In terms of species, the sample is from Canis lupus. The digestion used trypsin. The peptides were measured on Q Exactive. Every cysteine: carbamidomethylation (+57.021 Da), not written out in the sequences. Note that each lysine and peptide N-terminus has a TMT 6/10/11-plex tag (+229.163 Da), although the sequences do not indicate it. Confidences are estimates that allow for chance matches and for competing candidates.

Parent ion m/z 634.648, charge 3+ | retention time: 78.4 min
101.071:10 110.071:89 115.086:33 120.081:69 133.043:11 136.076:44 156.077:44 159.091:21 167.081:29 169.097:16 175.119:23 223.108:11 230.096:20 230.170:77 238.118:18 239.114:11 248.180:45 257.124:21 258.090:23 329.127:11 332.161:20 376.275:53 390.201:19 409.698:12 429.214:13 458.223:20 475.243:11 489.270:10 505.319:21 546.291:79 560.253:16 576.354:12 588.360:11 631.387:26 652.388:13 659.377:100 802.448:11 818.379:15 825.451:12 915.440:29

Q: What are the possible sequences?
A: CVGLPCAPPAYMVTH
Posterior probability: 0.99

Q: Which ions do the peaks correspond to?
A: 156.077 y1, 257.124 y2, 409.698 y7^2+, 915.440 y8, 458.223 y8^2+, 390.201 b1, 489.270 b2, 546.291 b3, 659.377 b4, 239.114 y2-H2O, 169.097 internal-AP, 230.096 internal-PC-CO, 258.090 internal-PC, 329.127 internal-PCA, 332.161 internal-PAY, 429.214 internal-PPAY, 560.253 internal-PPAYM, 110.071 Imm-H, 133.043 Imm-C(cam), 136.076 Imm-Y, 230.170 cleaved tag

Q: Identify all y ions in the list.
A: y1, y2, y7 and y8.

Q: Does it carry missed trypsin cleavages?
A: None.

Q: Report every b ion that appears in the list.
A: b1, b2, b3 and b4.

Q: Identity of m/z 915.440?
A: mz=915.440; ion=y8; description=the last 8 residues (PPAYMVTH), charge 1+